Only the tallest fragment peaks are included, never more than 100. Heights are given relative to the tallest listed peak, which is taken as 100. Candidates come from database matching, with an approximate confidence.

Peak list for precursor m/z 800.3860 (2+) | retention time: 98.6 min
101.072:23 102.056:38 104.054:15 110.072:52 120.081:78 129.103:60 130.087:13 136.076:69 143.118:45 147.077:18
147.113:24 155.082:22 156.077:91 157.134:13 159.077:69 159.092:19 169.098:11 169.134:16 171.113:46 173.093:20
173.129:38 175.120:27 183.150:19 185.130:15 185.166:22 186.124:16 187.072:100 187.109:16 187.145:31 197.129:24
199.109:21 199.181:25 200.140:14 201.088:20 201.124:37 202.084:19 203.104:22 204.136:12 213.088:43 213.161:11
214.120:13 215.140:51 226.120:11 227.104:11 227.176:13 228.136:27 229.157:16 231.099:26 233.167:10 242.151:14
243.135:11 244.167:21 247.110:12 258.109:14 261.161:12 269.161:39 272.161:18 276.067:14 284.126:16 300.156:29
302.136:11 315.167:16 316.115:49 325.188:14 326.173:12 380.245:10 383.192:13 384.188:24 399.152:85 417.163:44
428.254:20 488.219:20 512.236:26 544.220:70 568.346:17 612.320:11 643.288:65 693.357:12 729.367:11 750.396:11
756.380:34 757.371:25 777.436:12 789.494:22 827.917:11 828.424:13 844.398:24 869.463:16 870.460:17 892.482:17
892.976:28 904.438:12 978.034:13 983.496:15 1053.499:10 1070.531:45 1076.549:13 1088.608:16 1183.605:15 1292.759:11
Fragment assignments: y1 +H at 156.077 | y2 +L at 269.161 | y3 +D at 384.188 | y4 +C(cam) at 544.220 | y5 +V at 643.288 | y6 +I at 756.380 | y7 +L at 869.463 | y8 +N at 983.496 | y9 +S at 1070.531 | y10 +I at 1183.605 | b2 +DA at 187.072 | b3 +E at 316.115 | b4 +T at 417.163 | b8 at 844.398 | y9-17 at 1053.499 | b4-18 at 399.152 | b5-18 at 512.236 | a2 at 159.077 | int AET-18 at 284.126 | int AET at 302.136 | int ISN at 315.167 | int ISNL at 428.254 | int IVC(cam)D at 488.219 | E immonium at 102.056 | H immonium at 110.072 | y7+i at 870.460
Candidates:
1) DAETISNLIVC(cam)DLH (firm, 99%)
Modified residues: carbamidomethylation on C11; Mass error: -2.2 ppm; Matched intensity: 39%; Backbone bonds with an ion: 12 of 13; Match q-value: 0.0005; Precursor neutral mass: 1598.757 Da; Termini: one end was not made by the enzyme

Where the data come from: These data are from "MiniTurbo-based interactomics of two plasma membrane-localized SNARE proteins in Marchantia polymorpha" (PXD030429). Material from Marchantia polymorpha was analysed. The digesting enzyme was trypsin. Fragmentation was carried out by HCD, with Q Exactive as the instrument.